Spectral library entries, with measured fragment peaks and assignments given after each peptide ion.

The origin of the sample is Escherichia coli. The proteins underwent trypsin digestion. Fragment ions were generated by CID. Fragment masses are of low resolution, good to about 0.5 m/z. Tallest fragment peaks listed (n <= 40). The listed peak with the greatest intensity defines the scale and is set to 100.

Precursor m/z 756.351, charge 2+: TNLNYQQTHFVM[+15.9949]
425.48|12
426.18|13 [b4-NH3]
497.18|17
530.24|12
549.10|16 [y4]
606.19|14 [b5]
610.26|14
627.24|44
628.28|26
636.92|13
648.62|13 [y10²⁺]
649.44|19
650.20|18 [y5]
651.32|18
657.22|16
659.63|13
665.32|25
673.61|15
674.30|22
681.01|13
702.61|16
703.35|31
712.29|14
713.19|15
724.50|15
728.30|63
729.34|36
734.99|16
738.48|60
739.29|100
747.77|96
748.75|12
778.30|13 [y6]
906.28|16 [y7]
907.33|16
1069.32|13 [y8]
1183.34|16 [y9]
1184.35|13 [y9 iso1]
1346.51|34 [b11]
1347.47|33 [b11 iso1]
Certainty: very high